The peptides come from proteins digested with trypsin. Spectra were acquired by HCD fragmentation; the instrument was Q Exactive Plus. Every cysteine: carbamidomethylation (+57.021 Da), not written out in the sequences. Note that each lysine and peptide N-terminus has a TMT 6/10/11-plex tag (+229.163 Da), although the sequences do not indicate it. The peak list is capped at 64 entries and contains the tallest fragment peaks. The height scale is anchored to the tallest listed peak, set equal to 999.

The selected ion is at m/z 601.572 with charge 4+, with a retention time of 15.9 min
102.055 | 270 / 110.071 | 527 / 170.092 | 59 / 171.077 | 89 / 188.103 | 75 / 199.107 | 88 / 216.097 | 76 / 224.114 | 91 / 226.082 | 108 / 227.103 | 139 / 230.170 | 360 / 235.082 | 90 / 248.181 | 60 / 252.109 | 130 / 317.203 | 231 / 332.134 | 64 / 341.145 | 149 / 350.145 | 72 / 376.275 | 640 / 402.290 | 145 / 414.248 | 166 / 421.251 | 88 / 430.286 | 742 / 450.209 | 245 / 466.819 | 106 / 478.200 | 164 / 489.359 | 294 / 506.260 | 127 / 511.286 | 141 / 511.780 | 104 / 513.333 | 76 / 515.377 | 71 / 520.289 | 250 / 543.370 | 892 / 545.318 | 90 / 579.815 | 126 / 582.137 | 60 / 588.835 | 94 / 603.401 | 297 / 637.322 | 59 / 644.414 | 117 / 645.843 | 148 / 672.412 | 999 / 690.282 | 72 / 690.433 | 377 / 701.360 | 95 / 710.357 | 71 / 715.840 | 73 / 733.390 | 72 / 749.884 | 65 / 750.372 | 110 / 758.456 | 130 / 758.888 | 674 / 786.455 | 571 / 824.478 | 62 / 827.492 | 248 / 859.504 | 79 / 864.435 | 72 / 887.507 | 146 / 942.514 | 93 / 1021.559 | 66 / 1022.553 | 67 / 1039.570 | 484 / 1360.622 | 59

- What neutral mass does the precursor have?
  From (m/z − 1.00728) × 4 we get 2402.259 Da.

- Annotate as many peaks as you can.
  376.28 y1 +K | 489.36 y2 +L | 603.40 y3 +N | 690.43 y4 +S | 827.49 y5 +H | 414.25 y5++ | 942.51 y6 +D | 1039.57 y7 +P | 520.29 y7++ | 645.84 y9++ +NH | 710.36 y10++ +E | 758.89 y11++ +P | 506.26 y11+++ | 317.20 b1 +S | 430.29 b2 +I | 543.37 b3 +L | 672.41 b4 +E | 786.46 b5 +N | 887.51 b6 +T | 1021.56 y7-H2O | 1022.55 y7-NH3 | 511.29 y7-H2O++ | 511.78 y7-NH3++ | 579.82 y8-H2O++ | 637.32 y9-NH3++ | 701.36 y10-H2O++ | 749.88 y11-H2O++ | 750.37 y11-NH3++ | 402.29 a2 | 515.38 a3 | 644.41 a4 | 758.46 a5 | 859.50 a6 | 188.10 int(NT-CO) | 199.11 int(TP) | 216.10 int(NT) | 224.11 int(NH-CO) | 227.10 int(PE) | 252.11 int(NH) | 341.15 int(PEN) | 350.15 int(HPD) | 478.20 int(PENH) | 690.28 int(PENHPD) | 102.06 imm(E) | 110.07 imm(H) | 230.17 tag ion

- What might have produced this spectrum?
  SILENTPENHPDHSNLK (firm, 99%)

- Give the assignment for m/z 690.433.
  m/z 690.433 is due to y4, that is, the last 4 residues (SNLK), charge 1+.

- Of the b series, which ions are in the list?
  b1, b2, b3, b4, b5 and b6.

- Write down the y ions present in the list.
  y1, y2, y3, y4, y5, y6, y7, y9, y10 and y11.

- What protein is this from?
  Intersectin 2 (ITSN2, A0A8V0XZ61), residues 1411 to 1427.